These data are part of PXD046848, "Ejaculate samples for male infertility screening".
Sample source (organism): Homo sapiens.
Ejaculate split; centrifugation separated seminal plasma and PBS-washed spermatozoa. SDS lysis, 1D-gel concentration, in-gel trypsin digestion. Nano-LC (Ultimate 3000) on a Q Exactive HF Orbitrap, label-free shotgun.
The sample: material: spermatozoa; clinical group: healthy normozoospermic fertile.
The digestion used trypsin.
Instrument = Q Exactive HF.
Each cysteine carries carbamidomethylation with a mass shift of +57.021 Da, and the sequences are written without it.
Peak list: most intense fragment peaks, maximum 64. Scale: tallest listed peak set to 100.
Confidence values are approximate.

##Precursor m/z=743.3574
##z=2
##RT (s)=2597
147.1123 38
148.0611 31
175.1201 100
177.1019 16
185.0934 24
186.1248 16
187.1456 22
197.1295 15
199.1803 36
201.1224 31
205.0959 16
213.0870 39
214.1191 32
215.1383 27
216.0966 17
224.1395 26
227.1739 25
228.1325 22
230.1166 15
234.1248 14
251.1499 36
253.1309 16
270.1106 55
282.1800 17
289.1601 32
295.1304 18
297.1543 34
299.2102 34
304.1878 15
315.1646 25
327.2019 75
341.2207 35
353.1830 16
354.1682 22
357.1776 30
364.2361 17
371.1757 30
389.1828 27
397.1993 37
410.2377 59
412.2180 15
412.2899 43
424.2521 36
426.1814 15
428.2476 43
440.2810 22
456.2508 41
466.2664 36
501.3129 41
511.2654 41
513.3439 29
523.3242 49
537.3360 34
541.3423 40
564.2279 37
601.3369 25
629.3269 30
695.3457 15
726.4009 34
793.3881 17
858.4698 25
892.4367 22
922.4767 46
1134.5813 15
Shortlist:
1) IHIM[+15.9949]PSLNPDGFE [0.90]
PTMs: oxidation on M4
Chemical formula: C66H100N16O21S
Intensity explained: 13%
Backbone bonds with an ion: 8 of 12
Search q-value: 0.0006
Source protein: Carboxypeptidase E (CPE, P16870)
Position in protein: 151-163
Organism: Homo sapiens
Neutral mass: 1484.700 Da
Labelled peaks: 148.0611 (y1), 295.1304 (y2), 564.2279 (y5), 251.1499 (b2), 364.2361 (b3), 511.2654 (b4), 695.3457 (b6), 922.4767 (b8), 1134.5813 (b10)